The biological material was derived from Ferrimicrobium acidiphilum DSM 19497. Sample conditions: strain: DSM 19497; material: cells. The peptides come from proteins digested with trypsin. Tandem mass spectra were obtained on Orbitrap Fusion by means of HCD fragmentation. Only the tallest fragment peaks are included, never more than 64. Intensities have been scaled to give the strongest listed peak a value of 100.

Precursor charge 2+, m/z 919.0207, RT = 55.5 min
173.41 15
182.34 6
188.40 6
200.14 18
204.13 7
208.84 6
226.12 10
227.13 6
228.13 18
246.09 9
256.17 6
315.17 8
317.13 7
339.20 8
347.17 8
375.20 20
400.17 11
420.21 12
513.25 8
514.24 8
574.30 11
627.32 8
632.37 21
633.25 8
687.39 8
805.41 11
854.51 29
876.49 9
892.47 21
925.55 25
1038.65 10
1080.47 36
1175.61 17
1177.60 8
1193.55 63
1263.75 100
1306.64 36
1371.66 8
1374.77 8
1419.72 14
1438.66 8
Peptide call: NIFAQPQIAPAQAVLQK
Conf.: probable, 90%
Modifications: none; Theoretical neutral mass: 1836.0258 Da; Share of listed intensity explained: 42%; Bonds covered: 6 of 16; Species: Ferrimicrobium acidiphilum; Precursor neutral mass: 1836.027 Da; Residues the ladder does not order: N1-I2, A4-Q5, P6-Q7, P10-K17
Interpreted peaks:
200.14 a2
228.13 b2
339.20 PQI internal
347.17 FAQ internal
375.20 b3
574.30 b5
632.37 y12++
854.51 y8
925.55 y9
1038.65 y10
1263.75 y12
1374.77 y13-NH3